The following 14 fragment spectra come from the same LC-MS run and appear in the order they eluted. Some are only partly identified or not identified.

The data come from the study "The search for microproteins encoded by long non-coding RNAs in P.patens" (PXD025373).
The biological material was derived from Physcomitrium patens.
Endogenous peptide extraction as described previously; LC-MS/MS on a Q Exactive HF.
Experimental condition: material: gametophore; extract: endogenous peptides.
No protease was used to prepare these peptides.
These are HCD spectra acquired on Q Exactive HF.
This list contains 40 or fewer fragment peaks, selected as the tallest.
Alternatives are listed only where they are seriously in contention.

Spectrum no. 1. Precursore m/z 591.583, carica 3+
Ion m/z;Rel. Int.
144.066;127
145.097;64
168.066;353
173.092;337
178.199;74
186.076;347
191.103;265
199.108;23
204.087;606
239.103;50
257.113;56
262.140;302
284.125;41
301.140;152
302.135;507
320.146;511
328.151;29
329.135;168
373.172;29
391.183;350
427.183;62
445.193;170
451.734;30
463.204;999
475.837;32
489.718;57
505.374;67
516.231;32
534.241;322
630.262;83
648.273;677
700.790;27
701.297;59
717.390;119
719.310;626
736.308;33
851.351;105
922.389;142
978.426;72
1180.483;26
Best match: TAEAGYSDPATTHHEEG (90%)
Assignments: a2 (145.097) | b2 (173.092) | b3-H2O (284.125) | b3 (302.135) | b4 (373.172) | y9++ (489.718) | y13++ (700.790) | y14++ (736.308) | y9 (978.426) | y11 (1180.483)

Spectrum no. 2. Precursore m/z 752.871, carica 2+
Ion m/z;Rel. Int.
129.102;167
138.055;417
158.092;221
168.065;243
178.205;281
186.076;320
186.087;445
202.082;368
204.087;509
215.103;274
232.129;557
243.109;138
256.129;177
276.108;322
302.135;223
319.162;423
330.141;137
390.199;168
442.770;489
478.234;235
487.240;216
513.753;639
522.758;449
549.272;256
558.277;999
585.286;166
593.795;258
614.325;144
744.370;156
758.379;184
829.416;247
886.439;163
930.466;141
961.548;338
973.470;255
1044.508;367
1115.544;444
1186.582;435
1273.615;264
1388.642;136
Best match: NAGSTAKQAGSAAASNV (99%)
Assignments: a2 (158.092) | b2 (186.087) | internal SN (202.082) | y2-NH3 (215.103) | y2 (232.129) | b3 (243.109) | y3-NH3 (302.135) | y3 (319.162) | b4 (330.141) | y4 (390.199) | b11-H2O++ (478.234) | b11++ (487.240) | b12-H2O++ (513.753) | b12++ (522.758) | b13-H2O++ (549.272) | b13++ (558.277) | b14-NH3++ (585.286) | b14++ (593.795) | b8 (758.379) | b9 (829.416) | b10 (886.439) | b11 (973.470) | b12 (1044.508) | b13 (1115.544) | b14 (1186.582) | b15 (1273.615)

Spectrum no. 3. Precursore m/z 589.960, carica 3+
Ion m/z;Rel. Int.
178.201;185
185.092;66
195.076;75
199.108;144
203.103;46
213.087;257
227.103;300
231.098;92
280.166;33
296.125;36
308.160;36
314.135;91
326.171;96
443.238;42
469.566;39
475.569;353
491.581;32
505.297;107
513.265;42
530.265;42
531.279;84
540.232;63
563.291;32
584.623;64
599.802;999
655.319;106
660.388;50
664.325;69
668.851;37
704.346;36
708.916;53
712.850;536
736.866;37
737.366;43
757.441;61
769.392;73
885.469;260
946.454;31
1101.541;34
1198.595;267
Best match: ETLPEPSEPEKPKASE (90%)
Assignments: internal PS (185.092) | internal PE-CO (199.108) | a2 (203.103) | b2-H2O (213.087) | internal PE (227.103) | b2 (231.098) | internal EPS-H2O (296.125) | internal EPS (314.135) | b3-H2O (326.171) | y8++ (443.238) | y13+++ (475.569) | y5-H2O (513.265) | y5 (531.279) | internal PEPSE (540.232) | y11++ (599.802) | y12-H2O++ (655.319) | y12++ (664.325) | y13++ (712.850) | y14++ (769.392) | y8 (885.469) | y10 (1101.541) | y11 (1198.595)

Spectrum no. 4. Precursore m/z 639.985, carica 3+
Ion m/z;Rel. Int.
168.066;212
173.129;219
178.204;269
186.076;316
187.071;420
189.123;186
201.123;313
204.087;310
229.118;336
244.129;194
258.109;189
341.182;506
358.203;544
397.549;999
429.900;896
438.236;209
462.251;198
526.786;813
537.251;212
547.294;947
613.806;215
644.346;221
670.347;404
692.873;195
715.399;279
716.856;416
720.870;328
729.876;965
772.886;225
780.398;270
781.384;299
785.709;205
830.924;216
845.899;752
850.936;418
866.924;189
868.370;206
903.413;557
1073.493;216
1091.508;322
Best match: ADATTPNQDDKALSEKIT (60%)
Assignments: b2 (187.071) | b3 (258.109) | y13-H2O++ (720.870) | y13++ (729.876) | y14++ (780.398) | y15++ (830.924)

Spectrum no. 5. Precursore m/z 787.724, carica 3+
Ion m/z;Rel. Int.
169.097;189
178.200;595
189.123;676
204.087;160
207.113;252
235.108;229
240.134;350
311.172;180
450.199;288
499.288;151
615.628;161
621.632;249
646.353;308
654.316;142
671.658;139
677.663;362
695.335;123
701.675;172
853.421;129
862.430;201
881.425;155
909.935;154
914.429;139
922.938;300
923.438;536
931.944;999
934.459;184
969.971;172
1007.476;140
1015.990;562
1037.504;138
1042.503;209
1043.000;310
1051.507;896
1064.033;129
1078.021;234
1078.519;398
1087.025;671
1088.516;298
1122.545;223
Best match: YANTPGDRNVKNPNYGTPAAAAV (90%)
Assignments: internal PA (169.097) | y2 (189.123) | a2 (207.113) | b2 (235.108) | internal PAA (240.134) | internal PAAA (311.172) | b4 (450.199) | y6 (499.288) | b16++ (881.425) | b17-H2O++ (922.938) | b17-NH3++ (923.438) | b17++ (931.944) | y10 (934.459) | b19-NH3++ (1007.476) | b19++ (1015.990) | b20-H2O++ (1042.503) | b20-NH3++ (1043.000) | b20++ (1051.507) | y21++ (1064.033) | b21-H2O++ (1078.021) | b21-NH3++ (1078.519) | b21++ (1087.025) | b10 (1088.516) | b22++ (1122.545)

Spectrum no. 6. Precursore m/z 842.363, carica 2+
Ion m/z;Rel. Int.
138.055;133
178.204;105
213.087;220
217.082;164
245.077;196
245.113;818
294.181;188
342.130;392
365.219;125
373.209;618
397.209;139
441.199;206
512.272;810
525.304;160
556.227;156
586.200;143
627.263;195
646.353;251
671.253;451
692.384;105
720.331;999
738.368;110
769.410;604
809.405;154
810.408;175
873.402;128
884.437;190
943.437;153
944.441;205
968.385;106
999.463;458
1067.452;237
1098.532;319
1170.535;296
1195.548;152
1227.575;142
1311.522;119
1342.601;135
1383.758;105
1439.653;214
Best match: DEPDEVDDPEAVKPE (99%)
Assignments: internal PD (213.087) | a2 (217.082) | b2 (245.077) | y2 (245.113) | b3 (342.130) | y3 (373.209) | internal PEAV (397.209) | internal PDEV (441.199) | y5-H2O (525.304) | internal PDEVD (556.227) | b5 (586.200) | internal PDEVDD (671.253) | y13++ (720.331) | y7 (769.410) | y8 (884.437) | y9 (999.463) | y10 (1098.532) | y11 (1227.575) | b12 (1311.522) | y12 (1342.601) | y13 (1439.653)

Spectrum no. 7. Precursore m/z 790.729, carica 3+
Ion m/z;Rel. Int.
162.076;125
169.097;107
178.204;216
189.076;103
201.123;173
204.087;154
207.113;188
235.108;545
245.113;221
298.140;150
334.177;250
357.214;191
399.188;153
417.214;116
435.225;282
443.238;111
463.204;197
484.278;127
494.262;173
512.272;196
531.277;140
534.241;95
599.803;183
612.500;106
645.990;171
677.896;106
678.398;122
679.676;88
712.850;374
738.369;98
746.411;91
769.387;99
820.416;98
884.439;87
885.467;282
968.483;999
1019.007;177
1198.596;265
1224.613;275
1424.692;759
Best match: YAVTPAETLPEPSEPEKPKASE (90%)
Assignments: internal PA (169.097) | internal VT (201.123) | a2 (207.113) | b2 (235.108) | internal PAE (298.140) | b3 (334.177) | internal TPAE (399.188) | b4-H2O (417.214) | b4 (435.225) | y8++ (443.238) | internal PAETL (512.272) | y5 (531.277) | y11++ (599.803) | y19+++ (679.676) | y13++ (712.850) | y14++ (769.387) | y16++ (884.439) | y8 (885.467) | y18++ (968.483) | y19++ (1019.007) | y11 (1198.596) | y13 (1424.692)

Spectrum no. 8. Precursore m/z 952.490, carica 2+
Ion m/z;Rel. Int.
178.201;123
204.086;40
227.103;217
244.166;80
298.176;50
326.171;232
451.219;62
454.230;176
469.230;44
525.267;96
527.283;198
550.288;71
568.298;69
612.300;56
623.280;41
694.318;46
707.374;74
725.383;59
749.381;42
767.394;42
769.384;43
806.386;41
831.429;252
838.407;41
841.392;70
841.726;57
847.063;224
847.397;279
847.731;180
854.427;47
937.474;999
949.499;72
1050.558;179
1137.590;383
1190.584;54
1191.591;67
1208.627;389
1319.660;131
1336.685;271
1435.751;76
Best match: ELPEVQASLPANQPDAPK (99%)
Assignments: internal PE (227.103) | y2 (244.166) | y3-NH3 (298.176) | internal PEV (326.171) | b4-H2O (451.219) | internal PEVQ (454.230) | b4 (469.230) | internal PEVQA (525.267) | y5 (527.283) | b5-H2O (550.288) | b5 (568.298) | internal PEVQAS (612.300) | internal PANQPD (623.280) | b7-H2O (749.381) | b7 (767.394) | y7 (769.384) | y16++ (831.429) | b8 (854.427) | y9 (937.474) | b9-H2O (949.499) | y10 (1050.558) | y11 (1137.590) | y12-NH3 (1191.591) | y12 (1208.627) | y13-NH3 (1319.660) | y13 (1336.685) | y14 (1435.751)

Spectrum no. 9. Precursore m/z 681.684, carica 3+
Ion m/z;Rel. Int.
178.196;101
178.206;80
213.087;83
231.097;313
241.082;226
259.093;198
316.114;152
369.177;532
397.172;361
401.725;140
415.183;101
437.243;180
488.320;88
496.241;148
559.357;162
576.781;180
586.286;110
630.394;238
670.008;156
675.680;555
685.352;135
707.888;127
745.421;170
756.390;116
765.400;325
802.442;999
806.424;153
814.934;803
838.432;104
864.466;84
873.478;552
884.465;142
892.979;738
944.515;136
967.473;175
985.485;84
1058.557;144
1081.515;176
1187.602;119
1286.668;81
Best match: EEGVVDKVENAAGDAANKVK (99%)
Assignments: a2 (231.097) | b2-H2O (241.082) | b2 (259.093) | b3 (316.114) | b4-H2O (397.172) | y8++ (401.725) | b4 (415.183) | y9++ (437.243) | y4 (488.320) | b5-H2O (496.241) | y5 (559.357) | b11-H2O++ (576.781) | y6 (630.394) | p-H2O+++ (675.680) | y14++ (707.888) | y7 (745.421) | y15-H2O++ (756.390) | y15++ (765.400) | y8 (802.442) | y16-NH3++ (806.424) | y16++ (814.934) | b8-H2O (838.432) | y17++ (864.466) | y9 (873.478) | y18-NH3++ (884.465) | y18++ (892.979) | y10 (944.515) | b9-H2O (967.473) | b9 (985.485) | y11 (1058.557) | b10-H2O (1081.515) | y12 (1187.602) | y13 (1286.668)

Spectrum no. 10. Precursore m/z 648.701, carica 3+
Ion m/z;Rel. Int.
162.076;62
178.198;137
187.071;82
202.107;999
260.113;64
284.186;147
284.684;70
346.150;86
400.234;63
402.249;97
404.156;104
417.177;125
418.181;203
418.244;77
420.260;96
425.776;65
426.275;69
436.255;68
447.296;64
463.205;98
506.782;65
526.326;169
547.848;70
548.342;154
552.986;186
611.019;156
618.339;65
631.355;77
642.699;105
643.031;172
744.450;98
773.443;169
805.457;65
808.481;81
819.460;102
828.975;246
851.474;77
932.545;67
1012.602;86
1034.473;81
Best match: [Acetyl]-ASQQSIRKALGAIKDSTK (90%)
Assignments: b9++ (506.782) | y17+++ (611.019) | p-H2O+++ (642.699) | p-NH3+++ (643.031) | y14++ (744.450) | b15++ (805.457) | y15++ (808.481) | y8 (819.460) | y9 (932.545)

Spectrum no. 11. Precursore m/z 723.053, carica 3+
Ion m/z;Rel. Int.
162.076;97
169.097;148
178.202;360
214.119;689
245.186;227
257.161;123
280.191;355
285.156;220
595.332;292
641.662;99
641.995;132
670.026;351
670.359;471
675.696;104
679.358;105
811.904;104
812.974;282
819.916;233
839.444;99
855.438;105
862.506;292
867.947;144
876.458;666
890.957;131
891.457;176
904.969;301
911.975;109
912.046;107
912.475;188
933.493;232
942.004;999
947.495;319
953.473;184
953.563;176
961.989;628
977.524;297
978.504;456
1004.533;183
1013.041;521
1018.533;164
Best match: AAAAPERVPDMGKRNLMNLL (90%)
Assignments: internal AP (169.097) | b3 (214.119) | y2 (245.186) | a4 (257.161) | b4 (285.156) | y10++ (595.332) | y18+++ (675.696) | b16++ (839.444) | b17++ (904.969) | y16-NH3++ (933.493) | y16++ (942.004) | b18-NH3++ (953.473) | b18++ (961.989) | y17++ (977.524) | b10 (978.504) | y18-NH3++ (1004.533) | y18++ (1013.041) | b19++ (1018.533)

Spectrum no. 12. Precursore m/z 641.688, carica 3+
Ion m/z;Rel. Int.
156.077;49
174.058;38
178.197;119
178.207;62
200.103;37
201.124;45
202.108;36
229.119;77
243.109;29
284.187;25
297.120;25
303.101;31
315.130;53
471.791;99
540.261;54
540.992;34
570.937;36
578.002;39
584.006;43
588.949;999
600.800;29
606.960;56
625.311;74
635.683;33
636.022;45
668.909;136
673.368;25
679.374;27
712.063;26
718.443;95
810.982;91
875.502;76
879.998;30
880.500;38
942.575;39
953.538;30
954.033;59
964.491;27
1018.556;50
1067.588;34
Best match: [Acetyl]-MEGQVGAGKRILILATSH (90%)
Assignments: y1 (156.077) | b1 (174.058) | y2 (243.109) | internal EGQ-H2O (297.120) | b2 (303.101) | internal EGQ (315.130) | y16+++ (540.992) | y17+++ (584.006) | p-H2O+++ (635.683) | p-H2O+++ M+1 (636.022) | y13++ (668.909) | y14++ (718.443) | y16++ (810.982) | y17++ (875.502)

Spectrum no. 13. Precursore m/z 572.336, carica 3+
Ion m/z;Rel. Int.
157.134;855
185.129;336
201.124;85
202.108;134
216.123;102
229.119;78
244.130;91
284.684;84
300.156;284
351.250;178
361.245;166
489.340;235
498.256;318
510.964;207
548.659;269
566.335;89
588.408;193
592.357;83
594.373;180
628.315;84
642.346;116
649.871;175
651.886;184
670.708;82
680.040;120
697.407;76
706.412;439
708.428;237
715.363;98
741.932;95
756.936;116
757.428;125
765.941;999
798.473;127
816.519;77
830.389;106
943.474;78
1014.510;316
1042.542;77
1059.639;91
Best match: ALDLDKTAADIVKKLT (99%)
Assignments: a2 (157.134) | b2 (185.129) | internal LD-CO (201.124) | internal LD (229.119) | internal DK (244.130) | b3 (300.156) | y6++ (351.250) | y3 (361.245) | y4 (489.340) | y14+++ (510.964) | y15+++ (548.659) | p-H2O+++ (566.335) | y5 (588.408) | y11++ (594.373) | y12++ (651.886) | y13++ (708.428) | b14++ (741.932) | y14-H2O++ (756.936) | y14-NH3++ (757.428) | y14++ (765.941) | b15++ (798.473) | y7 (816.519) | b10 (1014.510) | y10 (1059.639)

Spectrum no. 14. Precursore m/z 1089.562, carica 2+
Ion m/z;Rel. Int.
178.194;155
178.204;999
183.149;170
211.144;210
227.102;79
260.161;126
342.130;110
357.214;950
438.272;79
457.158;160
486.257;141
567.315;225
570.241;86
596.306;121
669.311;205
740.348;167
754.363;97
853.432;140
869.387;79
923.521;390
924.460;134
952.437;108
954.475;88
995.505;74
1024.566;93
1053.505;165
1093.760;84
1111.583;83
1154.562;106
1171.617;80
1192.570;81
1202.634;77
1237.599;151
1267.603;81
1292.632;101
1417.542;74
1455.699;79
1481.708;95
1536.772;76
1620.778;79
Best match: ALPEDDLVAETTPVIQEPLQ (90%)
Assignments: y2 (260.161) | internal PED (342.130) | y3 (357.214) | internal PVIQ (438.272) | internal PEDD (457.158) | y4 (486.257) | internal PVIQE (567.315) | internal PEDDL (570.241) | y5-H2O (596.306) | internal PEDDLV (669.311) | b7 (754.363) | b8 (853.432) | y8 (923.521) | b9 (924.460) | y9 (1024.566) | b10 (1053.505) | b11 (1154.562) | b12-H2O (1237.599)